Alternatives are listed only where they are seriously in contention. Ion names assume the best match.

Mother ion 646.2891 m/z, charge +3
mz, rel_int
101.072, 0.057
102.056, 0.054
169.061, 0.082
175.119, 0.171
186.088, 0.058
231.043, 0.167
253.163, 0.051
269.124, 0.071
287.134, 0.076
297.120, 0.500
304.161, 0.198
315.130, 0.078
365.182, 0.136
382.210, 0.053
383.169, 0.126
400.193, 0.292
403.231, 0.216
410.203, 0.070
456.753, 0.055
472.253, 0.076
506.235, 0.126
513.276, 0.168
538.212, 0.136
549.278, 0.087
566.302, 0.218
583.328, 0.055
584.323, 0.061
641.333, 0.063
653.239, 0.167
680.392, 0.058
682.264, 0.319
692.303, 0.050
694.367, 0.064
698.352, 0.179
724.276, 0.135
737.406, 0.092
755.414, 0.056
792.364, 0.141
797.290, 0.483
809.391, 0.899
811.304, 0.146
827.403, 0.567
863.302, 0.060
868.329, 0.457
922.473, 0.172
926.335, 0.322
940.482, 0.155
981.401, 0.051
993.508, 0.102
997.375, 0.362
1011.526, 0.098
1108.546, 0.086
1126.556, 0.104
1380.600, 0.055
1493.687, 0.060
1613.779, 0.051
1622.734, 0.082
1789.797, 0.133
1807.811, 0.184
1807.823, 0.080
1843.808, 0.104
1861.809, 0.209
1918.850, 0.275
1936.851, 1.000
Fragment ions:
- 175.12: y1
- 304.16: y2
- 403.23: y3
- 811.30: y4
- 926.34: y5
- 997.38: y6
- 1622.73: y11
- 1807.81: y13
- 315.13: b3
- 584.32: b5
- 827.40: b7
- 940.48: b8
- 1011.53: b9
- 1126.56: b10
- 1789.80: y13-H2O
- 169.06: b2-H2O
- 297.12: b3-H2O
- 410.20: b4-H2O
- 566.30: b5-H2O
- 694.37: b6-H2O
- 809.39: b7-H2O
- 922.47: b8-H2O
- 993.51: b9-H2O
- 1108.55: b10-H2O
- 102.06: a1
- 287.13: a3
- 1936.85: prec
- 186.09: internal-GQ
- 400.19: internal-RQD
- 513.28: internal-LRQD
- 101.07: immonium Q
Likeliest peptide: EGQLRQDLADC(+305.07)VER
Reliability: 0.90
Modified residues: glutathionylation on C11; Formula: C75H125N25O31S2; Share of listed intensity explained: 61%; Backbone bonds with an ion: 10 of 13; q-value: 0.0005; Precursor neutral mass: 1935.845 Da; Residues whose order the peaks leave open: G2-Q3, L4-R5, Q6-D7

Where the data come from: The study asks how after-ripening, which reduces grain dormancy, changes phosphosignaling in barley embryos during water imbibition. Freshly harvested and after-ripened half-grains were imbibed for 0, 1, 3 and 10 h, and the phosphoproteomes of the dissected embryos were compared. Digestion protease: trypsin. Note that the instrument was TripleTOF 5600.